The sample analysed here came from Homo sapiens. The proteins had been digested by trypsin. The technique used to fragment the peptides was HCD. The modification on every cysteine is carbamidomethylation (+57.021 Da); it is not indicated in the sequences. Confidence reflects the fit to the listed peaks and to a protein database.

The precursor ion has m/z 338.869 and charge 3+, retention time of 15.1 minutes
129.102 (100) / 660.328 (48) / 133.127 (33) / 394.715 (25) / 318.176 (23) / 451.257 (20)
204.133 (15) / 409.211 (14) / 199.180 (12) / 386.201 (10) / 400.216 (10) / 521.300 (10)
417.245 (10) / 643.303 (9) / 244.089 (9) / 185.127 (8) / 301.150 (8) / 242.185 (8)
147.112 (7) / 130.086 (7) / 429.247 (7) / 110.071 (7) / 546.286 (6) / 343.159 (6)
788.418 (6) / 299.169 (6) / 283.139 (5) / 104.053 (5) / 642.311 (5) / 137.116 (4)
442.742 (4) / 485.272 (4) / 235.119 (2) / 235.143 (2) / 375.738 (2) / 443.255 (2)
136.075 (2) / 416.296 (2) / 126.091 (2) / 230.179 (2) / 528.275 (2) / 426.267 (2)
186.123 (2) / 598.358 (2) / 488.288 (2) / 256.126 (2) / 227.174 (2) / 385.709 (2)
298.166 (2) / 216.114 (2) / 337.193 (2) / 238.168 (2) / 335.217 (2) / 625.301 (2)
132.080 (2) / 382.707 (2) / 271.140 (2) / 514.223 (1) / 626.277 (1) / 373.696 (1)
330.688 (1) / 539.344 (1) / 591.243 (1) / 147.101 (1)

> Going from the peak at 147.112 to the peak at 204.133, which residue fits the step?
The gap is 57.021, which matches glycine (G), residue mass 57.021.

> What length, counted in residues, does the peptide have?
Length: 9 residues.

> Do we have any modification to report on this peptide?
No.

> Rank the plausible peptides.
ILKNEVNGK, very strong, 99%

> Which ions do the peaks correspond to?
y1-H2O (129.102), y1-NH3 (130.086), y1 (147.112), y2-H2O (186.123), a2 (199.180), y2 (204.133), b2 (227.174), internal LK (242.185), internal NE (244.089), internal VNG (271.140), y3-NH3 (301.150), y3 (318.176), internal NEV (343.159), y7-H2O++ (385.709), y7-NH3++ (386.201), y7++ (394.715), y4-NH3 (400.216), y4 (417.245), y8-NH3++ (442.742), y8++ (451.257), internal LKNE (485.272), y5-H2O (528.275), y5 (546.286), b5 (598.358), y6-H2O (642.311), y6-NH3 (643.303), y6 (660.328), y7 (788.418)